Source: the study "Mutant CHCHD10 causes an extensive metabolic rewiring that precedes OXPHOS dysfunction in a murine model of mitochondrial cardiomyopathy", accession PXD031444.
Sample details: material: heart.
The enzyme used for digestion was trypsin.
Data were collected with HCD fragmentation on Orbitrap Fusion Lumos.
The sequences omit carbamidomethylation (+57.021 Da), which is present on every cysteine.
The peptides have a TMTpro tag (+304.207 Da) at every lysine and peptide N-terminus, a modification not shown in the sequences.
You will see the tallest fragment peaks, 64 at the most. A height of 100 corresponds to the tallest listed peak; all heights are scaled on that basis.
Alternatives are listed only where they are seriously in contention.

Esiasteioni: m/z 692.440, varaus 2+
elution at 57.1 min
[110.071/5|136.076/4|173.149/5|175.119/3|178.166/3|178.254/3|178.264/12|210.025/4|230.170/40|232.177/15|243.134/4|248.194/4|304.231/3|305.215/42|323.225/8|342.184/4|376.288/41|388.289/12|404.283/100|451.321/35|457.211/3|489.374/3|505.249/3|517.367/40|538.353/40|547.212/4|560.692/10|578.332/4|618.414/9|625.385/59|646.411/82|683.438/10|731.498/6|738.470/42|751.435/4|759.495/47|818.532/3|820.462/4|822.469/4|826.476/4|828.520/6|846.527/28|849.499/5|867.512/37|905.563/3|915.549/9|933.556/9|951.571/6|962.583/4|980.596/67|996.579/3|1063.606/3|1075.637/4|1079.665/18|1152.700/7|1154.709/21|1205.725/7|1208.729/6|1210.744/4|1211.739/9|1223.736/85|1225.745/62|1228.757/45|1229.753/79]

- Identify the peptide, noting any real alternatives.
  VLELSSK (very strong)

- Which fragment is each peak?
  451.321: y1
538.353: y2
625.385: y3
738.470: y4
867.512: y5
980.596: y6
404.283: b1
517.367: b2
646.411: b3
759.495: b4
846.527: b5
933.556: b6
849.499: y5-H2O
962.583: y6-H2O
828.520: b5-H2O
915.549: b6-H2O
376.288: a1
489.374: a2
618.414: a3
731.498: a4
818.532: a5
905.563: a6
683.438: parent-H2O 2+
243.134: internal-LE
305.215: cleaved tag